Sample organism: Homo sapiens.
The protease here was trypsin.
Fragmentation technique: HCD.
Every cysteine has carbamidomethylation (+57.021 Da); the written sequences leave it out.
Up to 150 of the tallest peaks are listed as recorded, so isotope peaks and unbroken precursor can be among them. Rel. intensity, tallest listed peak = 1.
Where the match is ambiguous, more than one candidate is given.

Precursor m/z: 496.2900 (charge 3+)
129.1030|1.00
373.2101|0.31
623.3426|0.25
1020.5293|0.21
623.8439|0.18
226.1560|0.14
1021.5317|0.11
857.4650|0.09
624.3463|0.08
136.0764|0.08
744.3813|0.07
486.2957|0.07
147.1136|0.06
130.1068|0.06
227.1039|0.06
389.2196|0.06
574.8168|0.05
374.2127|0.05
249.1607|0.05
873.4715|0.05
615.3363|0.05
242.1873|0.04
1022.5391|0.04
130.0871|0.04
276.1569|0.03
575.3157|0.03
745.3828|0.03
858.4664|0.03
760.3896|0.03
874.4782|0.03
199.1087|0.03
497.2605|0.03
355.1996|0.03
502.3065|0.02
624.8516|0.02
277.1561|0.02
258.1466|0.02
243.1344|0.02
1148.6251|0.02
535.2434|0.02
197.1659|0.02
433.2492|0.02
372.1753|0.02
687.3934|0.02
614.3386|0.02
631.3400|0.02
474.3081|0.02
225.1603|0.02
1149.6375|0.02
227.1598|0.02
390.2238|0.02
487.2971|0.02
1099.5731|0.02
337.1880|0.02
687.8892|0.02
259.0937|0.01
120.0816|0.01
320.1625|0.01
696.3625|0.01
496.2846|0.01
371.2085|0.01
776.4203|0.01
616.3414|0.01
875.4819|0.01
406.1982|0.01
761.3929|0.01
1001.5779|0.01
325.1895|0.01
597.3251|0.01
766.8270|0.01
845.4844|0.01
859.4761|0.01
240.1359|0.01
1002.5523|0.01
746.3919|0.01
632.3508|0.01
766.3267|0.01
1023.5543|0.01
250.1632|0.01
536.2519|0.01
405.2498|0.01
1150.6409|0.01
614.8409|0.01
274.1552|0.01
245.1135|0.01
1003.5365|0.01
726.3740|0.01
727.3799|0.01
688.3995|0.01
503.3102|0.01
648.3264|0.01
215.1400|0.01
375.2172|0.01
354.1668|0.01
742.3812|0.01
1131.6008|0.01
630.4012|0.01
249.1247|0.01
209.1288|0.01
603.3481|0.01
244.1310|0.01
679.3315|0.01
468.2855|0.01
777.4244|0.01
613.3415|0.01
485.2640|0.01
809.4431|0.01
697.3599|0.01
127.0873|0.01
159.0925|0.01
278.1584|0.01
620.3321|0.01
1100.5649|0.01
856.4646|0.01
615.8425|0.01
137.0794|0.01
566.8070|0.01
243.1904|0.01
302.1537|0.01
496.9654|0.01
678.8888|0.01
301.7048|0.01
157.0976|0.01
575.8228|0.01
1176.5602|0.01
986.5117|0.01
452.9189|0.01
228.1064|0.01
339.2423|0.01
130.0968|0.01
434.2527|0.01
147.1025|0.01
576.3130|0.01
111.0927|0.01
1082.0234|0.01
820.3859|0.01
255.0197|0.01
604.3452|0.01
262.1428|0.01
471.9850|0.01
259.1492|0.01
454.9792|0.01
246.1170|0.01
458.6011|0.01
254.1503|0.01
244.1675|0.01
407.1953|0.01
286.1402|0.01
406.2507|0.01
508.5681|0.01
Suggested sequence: LKPKYLEELPEK [0.99]
Elemental formula: C70H115N15O20 | Theoretical neutral mass: 1485.8443 Da | Precursor error: +2.6 ppm | Matched intensity: 87% | Bonds covered: 11 of 11 | Observed mass: 1485.848 Da | Stretches of unproven order: none
Interpreted peaks: 129.10 is y1-H2O, 373.21 is y3, 623.34 is y10 2+, 1020.53 is y8, 623.84 is y10 2+ isotope, 226.16 is KP internal, 1021.53 is y8 isotope, 857.47 is y7, 624.35 is y10 2+ 2nd isotope, 136.08 is imm Y, 744.38 is y6, 486.30 is y4, 147.11 is y1, 130.11 is y1-H2O isotope, 227.10 is PE internal, 389.22 is PKY internal, 574.82 is y9 2+, 374.21 is y3 isotope, 249.16 is YL-CO internal, 615.34 is y5, 242.19 is b2, 1022.54 is y8 2nd isotope, 130.09 is y1-NH3, 276.16 is y2, 575.32 is y9 2+ isotope, 745.38 is y6 isotope, 858.47 is y7 isotope, 760.39 is PKYLEE internal, 199.11 is PE-CO internal, 355.20 is y3-H2O, 502.31 is PKYL internal, 624.85 is y10 2+ 3rd isotope, 277.16 is YL internal, 258.15 is y2-H2O, 243.13 is LE internal, 1148.63 is y9, 535.24 is YLEE internal, 372.18 is LEE internal, 687.39 is y11 2+, 614.34 is y10-H2O 2+, 225.16 is b2-NH3, 1149.64 is y9 isotope, 227.16 is KP internal isotope, 390.22 is PKY internal isotope, 487.30 is y4 isotope, 687.89 is y11 2+ isotope, 259.09 is EE internal, 616.34 is y5 isotope, 406.20 is YLE internal, 761.39 is PKYLEE internal isotope, 1001.58 is b8, 597.33 is y5-H2O, 859.48 is y7 2nd isotope, 746.39 is y6 2nd isotope, 250.16 is YL-CO internal isotope, 536.25 is YLEE internal isotope, 405.25 is KYL internal, 1150.64 is y9 2nd isotope, 614.84 is y10-H2O 2+ isotope, 726.37 is y6-H2O, 503.31 is PKYL internal isotope, 215.14 is LE-CO internal, 375.22 is y3 2nd isotope, 354.17 is LEE-H2O internal, 1131.60 is y9-NH3, 630.40 is b5, 468.29 is y4-H2O, 485.26 is LEEL internal, 278.16 is YL internal isotope, 137.08 is imm Y isotope, 243.19 is b2 isotope, 575.82 is y9 2+ 2nd isotope, 228.11 is PE internal isotope, 339.24 is b3, 259.15 is y2-H2O isotope, 406.25 is KYL internal isotope